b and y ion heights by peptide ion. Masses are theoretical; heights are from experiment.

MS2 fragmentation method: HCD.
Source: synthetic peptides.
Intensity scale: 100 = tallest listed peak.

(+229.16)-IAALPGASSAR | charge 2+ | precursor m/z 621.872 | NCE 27
175.119 39 y1
246.156 4 y2
333.188 3 y3
343.254 100 b1
414.291 43 b2
420.220 3 y4
485.328 43 b3
491.257 2 y5
548.279 3 y6
598.413 89 b4
645.331 69 y7
752.487 2 b6
758.416 10 y8
823.524 5 b7
829.453 16 y9
900.490 45 y10
910.556 3 b8
997.588 3 b9
1068.625 6 b10

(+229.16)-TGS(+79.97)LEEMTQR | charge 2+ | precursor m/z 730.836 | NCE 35
175.119 100 y1
303.178 11 y2
331.218 18 b1
388.239 11 b2
404.225 10 y3
535.266 25 y4
664.308 23 y5
793.351 9 y6
797.364 6 b5
906.435 22 y7
926.407 9 b6

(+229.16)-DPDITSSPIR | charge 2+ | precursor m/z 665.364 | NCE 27
175.119 24 y1
345.197 100 b1
385.256 5 y3
472.288 3 y4
557.277 62 b3
559.320 3 y5
660.367 6 y6
670.361 8 b4
771.409 6 b5
773.452 60 y7
858.441 6 b6
888.479 2 y8
945.473 17 b7
985.531 80 y9
1155.609 11 b9

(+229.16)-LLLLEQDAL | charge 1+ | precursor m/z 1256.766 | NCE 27
343.254 23 b1
446.225 2 y4
456.338 42 b2
569.422 73 b3
682.506 73 b4
688.351 2 y6
801.435 3 y7
811.549 83 b5
914.519 5 y8
939.608 47 b6
1054.635 100 b7
1125.672 64 b8

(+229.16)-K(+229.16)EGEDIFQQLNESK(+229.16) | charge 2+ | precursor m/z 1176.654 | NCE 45
376.276 25 y1
463.308 39 y2
587.428 33 b1
592.350 8 y3
706.393 15 y4
716.471 18 b2
773.492 7 b3
819.477 8 y5
902.535 16 b4
947.536 6 y6
1017.562 100 b5
1130.646 10 b6
1277.714 8 b7
1405.773 8 b8

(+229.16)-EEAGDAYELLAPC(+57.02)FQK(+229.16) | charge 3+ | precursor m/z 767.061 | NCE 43
359.213 12 b1
376.276 34 y1
454.747 6 y5++
488.255 15 b2
504.334 26 y2
616.314 10 b4
651.403 32 y3
731.341 83 b5
802.378 100 b6
811.433 14 y4
908.486 48 y5
965.441 40 b7
979.523 10 y6
1094.484 63 b8
1207.568 10 b9

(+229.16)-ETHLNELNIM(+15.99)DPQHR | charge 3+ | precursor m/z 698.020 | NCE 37
175.119 17 y1
269.148 3 y4++
299.163 28 b3++
312.178 4 y2
355.705 12 b4++
359.213 7 b1
412.727 46 b5++
440.236 3 y3
460.260 16 b2
477.248 54 b6++
533.790 10 b7++
537.289 100 y4
590.812 11 b8++
597.319 43 b3
647.354 2 b9++
652.316 5 y5
710.403 12 b4
748.370 1 y12++
799.352 6 y6
824.446 6 b5
912.436 3 y7
953.489 6 b6
1026.479 4 y8
1066.573 2 b7
1180.616 2 b8

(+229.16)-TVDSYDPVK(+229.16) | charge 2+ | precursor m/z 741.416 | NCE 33
331.218 11 b1
376.276 22 y1
430.286 7 b2
475.344 2 y2
545.313 30 b3
572.397 100 y3
632.345 6 b4
687.424 5 y4
795.409 4 b5
850.487 2 y5
910.436 62 b6
937.519 12 y6
1007.488 1 b7
1052.546 3 y7
1106.557 3 b8
1151.615 2 y8

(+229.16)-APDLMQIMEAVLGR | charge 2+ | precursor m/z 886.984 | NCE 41
175.119 47 y1
232.140 15 y2
301.207 100 b1
345.224 15 y3
398.260 2 b2
444.293 11 y4
513.287 82 b3
515.330 55 y5
626.371 56 b4
644.373 13 y6
757.412 34 b5
775.413 24 y7
885.470 64 b6
888.497 19 y8
998.554 23 b7
1016.556 18 y9
1129.595 7 b8
1147.596 17 y10
1258.637 9 b9
1260.680 56 y11
1329.674 5 b10
1375.707 8 y12
1428.743 2 b11
1472.760 48 y13